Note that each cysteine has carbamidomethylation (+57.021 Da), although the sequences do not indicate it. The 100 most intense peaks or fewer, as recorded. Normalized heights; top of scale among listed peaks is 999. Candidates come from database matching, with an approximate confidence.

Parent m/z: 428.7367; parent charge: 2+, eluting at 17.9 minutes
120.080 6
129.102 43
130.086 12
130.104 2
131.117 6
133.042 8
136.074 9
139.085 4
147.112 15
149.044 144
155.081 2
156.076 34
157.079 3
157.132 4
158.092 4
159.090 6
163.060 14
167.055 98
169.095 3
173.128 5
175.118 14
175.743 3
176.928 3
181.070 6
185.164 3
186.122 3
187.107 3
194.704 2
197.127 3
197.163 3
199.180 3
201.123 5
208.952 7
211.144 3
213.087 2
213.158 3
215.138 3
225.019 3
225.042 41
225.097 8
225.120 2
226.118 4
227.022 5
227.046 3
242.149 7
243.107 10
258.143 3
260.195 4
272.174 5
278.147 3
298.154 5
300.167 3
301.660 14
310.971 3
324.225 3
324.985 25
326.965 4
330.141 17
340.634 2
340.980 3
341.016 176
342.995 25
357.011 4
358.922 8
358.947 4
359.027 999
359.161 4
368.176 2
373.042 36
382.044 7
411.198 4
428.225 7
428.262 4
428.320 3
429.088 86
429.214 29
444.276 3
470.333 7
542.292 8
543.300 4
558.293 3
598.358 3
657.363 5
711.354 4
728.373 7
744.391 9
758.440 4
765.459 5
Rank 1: KWLVSSH
Reliability: very weak
Alternatives: none found
Neutral mass: 855.459 Da
Ions assigned:
156.08  y_1
330.14  y_3
243.11  y_2
542.29  y_5
225.10  y_2-H2O
728.37  y_6
159.09  Imm-W
298.15  b_2-NH3
543.30  y_5 isotope
411.20  y_4-H2O
157.08  y_1 isotope

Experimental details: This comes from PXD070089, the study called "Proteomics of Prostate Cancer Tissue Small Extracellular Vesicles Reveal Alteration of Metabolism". Sample source (organism): Mus musculus. Experimental condition: material: prostate tissue small extracellular vesicles; extract: ultracentrifugation with iodixanol density cushion. Protease for the digest: trypsin. Precursors were fragmented using HCD; instrument: Q Exactive HF.